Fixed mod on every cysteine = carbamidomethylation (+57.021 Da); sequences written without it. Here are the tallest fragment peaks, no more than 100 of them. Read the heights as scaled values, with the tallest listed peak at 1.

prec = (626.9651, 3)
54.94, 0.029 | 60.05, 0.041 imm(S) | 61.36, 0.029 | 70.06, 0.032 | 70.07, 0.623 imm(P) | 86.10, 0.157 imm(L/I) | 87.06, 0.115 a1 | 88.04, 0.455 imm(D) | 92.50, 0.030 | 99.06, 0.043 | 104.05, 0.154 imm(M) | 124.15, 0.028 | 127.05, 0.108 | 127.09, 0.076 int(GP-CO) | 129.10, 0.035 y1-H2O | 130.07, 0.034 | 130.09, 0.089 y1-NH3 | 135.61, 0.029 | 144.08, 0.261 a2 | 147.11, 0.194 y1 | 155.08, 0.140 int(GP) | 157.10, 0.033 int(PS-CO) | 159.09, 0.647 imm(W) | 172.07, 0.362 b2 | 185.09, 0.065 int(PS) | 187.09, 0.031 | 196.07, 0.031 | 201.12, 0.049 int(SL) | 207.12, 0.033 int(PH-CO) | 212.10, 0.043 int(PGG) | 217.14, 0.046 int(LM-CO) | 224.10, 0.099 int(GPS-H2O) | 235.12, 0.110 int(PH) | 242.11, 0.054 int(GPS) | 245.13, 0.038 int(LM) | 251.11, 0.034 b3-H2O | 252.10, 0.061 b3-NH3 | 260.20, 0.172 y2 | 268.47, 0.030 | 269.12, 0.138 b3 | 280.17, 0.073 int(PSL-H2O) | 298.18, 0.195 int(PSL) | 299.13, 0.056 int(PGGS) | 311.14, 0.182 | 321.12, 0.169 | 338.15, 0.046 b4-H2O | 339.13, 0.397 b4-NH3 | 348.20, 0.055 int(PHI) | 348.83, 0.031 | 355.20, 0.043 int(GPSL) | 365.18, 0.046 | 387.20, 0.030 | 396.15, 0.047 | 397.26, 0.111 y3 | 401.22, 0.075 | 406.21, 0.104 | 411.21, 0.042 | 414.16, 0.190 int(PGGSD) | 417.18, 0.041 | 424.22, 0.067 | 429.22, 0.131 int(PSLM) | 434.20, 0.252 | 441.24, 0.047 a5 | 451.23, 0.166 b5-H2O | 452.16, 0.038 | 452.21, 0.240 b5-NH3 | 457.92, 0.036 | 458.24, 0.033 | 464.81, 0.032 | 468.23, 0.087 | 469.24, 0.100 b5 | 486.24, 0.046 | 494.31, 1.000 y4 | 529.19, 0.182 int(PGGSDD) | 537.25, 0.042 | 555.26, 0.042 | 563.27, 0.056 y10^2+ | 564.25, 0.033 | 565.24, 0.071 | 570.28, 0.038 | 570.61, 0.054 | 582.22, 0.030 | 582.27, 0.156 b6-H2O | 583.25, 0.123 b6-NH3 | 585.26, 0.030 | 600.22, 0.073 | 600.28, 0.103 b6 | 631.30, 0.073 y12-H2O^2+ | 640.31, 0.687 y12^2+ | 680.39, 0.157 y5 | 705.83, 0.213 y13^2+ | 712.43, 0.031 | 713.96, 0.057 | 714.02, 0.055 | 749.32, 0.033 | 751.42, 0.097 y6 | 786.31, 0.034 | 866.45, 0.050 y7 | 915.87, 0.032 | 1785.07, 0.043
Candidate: NGPSLMPGGSDDAWPHIK
How sure: near certain, 99%
Competing matches: none in contention
Modified residues: none
Elemental formula: C82H123N23O26S
Calculated monoisotopic mass: 1877.8730 Da
Precursor mass error: +0.2 ppm
Order taken from the database: N1-G2, S4-L5, P7-G8, G9-D11

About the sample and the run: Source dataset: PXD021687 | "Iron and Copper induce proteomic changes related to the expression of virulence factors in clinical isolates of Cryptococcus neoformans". The analysed material came from Cryptococcus neoformans VNI. Sample details: strain: clinical isolate 2807 (VNI); material: cytoplasmic protein extract of yeast cells; medium: minimal medium. Protease used: trypsin. MS/MS acquired on Q Exactive HF.